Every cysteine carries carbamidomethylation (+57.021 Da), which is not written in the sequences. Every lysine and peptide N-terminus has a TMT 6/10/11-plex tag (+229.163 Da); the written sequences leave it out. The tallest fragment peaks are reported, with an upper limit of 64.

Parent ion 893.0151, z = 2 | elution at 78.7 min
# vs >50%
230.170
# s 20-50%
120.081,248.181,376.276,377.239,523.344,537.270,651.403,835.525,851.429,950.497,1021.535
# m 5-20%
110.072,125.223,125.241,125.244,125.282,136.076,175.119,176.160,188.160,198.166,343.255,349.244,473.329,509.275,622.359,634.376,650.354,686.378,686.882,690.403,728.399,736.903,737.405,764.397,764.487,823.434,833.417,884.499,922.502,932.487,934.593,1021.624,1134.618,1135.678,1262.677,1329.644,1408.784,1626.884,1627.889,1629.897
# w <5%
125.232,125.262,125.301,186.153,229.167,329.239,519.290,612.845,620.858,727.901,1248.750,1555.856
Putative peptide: FCINSVALQFK
Reliability: 90%
Mods: only the fixed ones | Elemental formula: C77[13C]8H135N17[15N]2O20S | Monoisotopic mass: 1784.0061 Da | Explained intensity: 68% | Backbone bonds with an ion: 10 of 10 | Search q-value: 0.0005 | From protein: Peptide-methionine (R)-S-oxide reductase (msrb2, A0A8C4ZAX5) | Taxon: Gadus morhua
Assigned peaks: Imm-F = 120.081, tag ion = 230.170, a1 = 349.244, y1 = 376.276, b1 = 377.239, a2 = 509.275, y2 = 523.344, b2 = 537.270, a3 = 622.359, y3-NH3 = 634.376, b3 = 650.354, y3 = 651.403, b4 = 764.397, y4 = 764.487, a5 = 823.434, b5-H2O = 833.417, y5 = 835.525, b5 = 851.429, prec-NH3++ = 884.499, a6 = 922.502, b6-H2O = 932.487, y6 = 934.593, b6 = 950.497, b7 = 1021.535, y7 = 1021.624, b8 = 1134.618, y8 = 1135.678, y9 = 1248.750, b9 = 1262.677, y10 = 1408.784

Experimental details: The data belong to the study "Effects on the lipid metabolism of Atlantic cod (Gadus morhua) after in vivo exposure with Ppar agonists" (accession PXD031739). The sample was sourced from Gadus morhua. Juvenile male Atlantic cod were injected with the Ppar agonists WY-14,643 or GW501516 at low and high dose, or with solvent control. Liver proteomics with TMT 10-plex labelling was used to study effects on lipid metabolism. Sample details: material: liver. Proteins were subjected to digestion with trypsin. Setup: Q Exactive, HCD.